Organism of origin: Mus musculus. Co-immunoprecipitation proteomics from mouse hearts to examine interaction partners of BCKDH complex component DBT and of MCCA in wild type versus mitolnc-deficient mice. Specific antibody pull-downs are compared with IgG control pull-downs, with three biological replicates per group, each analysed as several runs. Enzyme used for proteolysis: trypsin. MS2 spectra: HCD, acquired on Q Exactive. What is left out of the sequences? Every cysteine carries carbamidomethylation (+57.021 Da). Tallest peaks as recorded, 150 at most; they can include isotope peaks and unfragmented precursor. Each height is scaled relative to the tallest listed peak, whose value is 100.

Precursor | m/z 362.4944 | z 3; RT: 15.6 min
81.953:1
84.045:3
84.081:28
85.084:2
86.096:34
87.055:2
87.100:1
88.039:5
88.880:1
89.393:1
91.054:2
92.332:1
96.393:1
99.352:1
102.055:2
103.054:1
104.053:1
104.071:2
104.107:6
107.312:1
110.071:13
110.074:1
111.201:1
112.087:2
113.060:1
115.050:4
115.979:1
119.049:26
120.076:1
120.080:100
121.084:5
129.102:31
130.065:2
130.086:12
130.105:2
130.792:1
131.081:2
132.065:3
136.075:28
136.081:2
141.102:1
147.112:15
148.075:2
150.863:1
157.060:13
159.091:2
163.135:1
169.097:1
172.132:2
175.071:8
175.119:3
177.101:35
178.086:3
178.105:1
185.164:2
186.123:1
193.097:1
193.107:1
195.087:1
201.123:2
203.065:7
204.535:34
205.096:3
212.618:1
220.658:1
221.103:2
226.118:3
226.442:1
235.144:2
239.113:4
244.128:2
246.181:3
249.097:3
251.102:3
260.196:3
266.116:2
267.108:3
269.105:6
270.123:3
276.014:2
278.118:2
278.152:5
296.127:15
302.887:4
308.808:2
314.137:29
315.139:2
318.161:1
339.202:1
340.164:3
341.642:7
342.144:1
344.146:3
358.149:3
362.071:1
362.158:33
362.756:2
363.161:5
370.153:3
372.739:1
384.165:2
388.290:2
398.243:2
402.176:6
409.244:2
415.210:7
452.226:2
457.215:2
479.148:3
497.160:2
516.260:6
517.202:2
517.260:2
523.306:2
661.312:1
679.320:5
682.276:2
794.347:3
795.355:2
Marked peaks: 84.081 -> imm K-NH3, 85.084 -> imm K-NH3 isotope, 88.039 -> imm D, 104.053 -> imm M, 110.071 -> imm H, 120.080 -> imm F, 121.084 -> imm F isotope, 129.102 -> y1-H2O, 130.086 -> y1-NH3, 130.105 -> y1-H2O isotope, 136.075 -> imm Y, 147.112 -> y1, 177.101 -> a2, 178.105 -> a2 isotope, 205.096 -> b2, 278.152 -> y2, 340.164 -> y5^2+, 370.153 -> internal-THM, 384.165 -> internal-YTH-H2O, 402.176 -> internal-YTH, 415.210 -> y3, 516.260 -> y4, 517.202 -> internal-DYTH, 517.260 -> y4 isotope, 661.312 -> y5-H2O, 679.320 -> y5, 794.347 -> y6, 795.355 -> y6 isotope
Call: GFSDYTHMK, 99%
PTMs: none; Formula: C48H68N12O15S; Calculated mass: 1084.4648 Da; Precursor mass error: -3.1 ppm; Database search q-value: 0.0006; Protein match: Nebulette (Nebl, Q0II04); Residues: 135-143; Organism: Mus musculus; Observed mass: 1084.461 Da; Residues the ladder does not order: G1-F2